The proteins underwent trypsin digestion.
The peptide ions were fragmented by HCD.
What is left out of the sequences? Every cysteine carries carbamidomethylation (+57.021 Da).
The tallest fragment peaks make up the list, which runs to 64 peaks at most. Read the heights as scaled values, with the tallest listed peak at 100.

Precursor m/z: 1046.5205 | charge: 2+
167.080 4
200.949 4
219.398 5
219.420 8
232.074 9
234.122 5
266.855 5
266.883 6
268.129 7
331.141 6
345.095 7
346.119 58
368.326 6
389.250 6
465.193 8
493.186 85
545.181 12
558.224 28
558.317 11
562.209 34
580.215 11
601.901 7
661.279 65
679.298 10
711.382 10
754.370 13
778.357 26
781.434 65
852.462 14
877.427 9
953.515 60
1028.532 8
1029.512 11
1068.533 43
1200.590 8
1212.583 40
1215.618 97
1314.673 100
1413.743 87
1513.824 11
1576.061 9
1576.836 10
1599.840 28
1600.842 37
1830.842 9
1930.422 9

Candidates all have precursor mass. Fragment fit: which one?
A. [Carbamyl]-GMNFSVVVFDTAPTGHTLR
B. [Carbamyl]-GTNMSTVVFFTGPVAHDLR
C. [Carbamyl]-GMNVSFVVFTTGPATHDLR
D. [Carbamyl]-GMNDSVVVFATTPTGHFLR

A.

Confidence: 99%
Explained peaks:
232.074 → b2
346.119 → b3
389.250 → y3
465.193 → a4
493.186 → b4
562.209 → b5-H2O
580.215 → b5
661.279 → b6-H2O
679.298 → b6
778.357 → b7
781.434 → y7
852.462 → y8
877.427 → b8
953.515 → y9
1068.533 → y10
1215.618 → y11
1314.673 → y12
1413.743 → y13
1599.840 → y15
1600.842 → y15 M+1